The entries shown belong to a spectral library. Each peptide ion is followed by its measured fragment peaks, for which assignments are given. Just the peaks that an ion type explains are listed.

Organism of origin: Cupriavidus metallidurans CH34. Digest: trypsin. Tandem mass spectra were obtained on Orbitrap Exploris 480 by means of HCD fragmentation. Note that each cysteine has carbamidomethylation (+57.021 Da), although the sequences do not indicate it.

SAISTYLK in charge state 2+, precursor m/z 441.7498
129.102 | 14 "y1-H2O"; 130.086 | 9 "y1-NH3"; 131.081 | 100 "a2"; 136.076 | 26 "immonium Y"
147.113 | 19 "y1"; 157.133 | 10 "int. AI-CO"; 159.076 | 33 "b2"; 173.129 | 3 "int. IS-CO"
183.112 | 2 "int. IS-H2O"; 185.129 | 2 "int. AI"; 189.087 | 3 "int. ST"; 201.123 | 4 "int. IS"
237.123 | 4 "int. TY-CO"; 242.186 | 3 "y2-H2O"; 249.160 | 5 "int. YL-CO"; 260.196 | 23 "y2"
265.118 | 6 "int. TY"; 272.160 | 2 "b3"; 277.154 | 3 "int. YL"; 284.161 | 10 "int. IST-H2O"
302.171 | 4 "int. IST"; 334.139 | 22 "int. STY-H2O"; 352.150 | 16 "int. STY"; 423.260 | 13 "y3"
465.232 | 8 "int. ISTY"; 506.298 | 2 "y4-H2O"; 524.306 | 12 "y4"; 593.331 | 3 "y5-H2O"
611.338 | 55 "y5"; 706.418 | 2 "y6-H2O"; 724.422 | 26 "y6"; 795.458 | 3 "y7"
Confidence in the match: 99%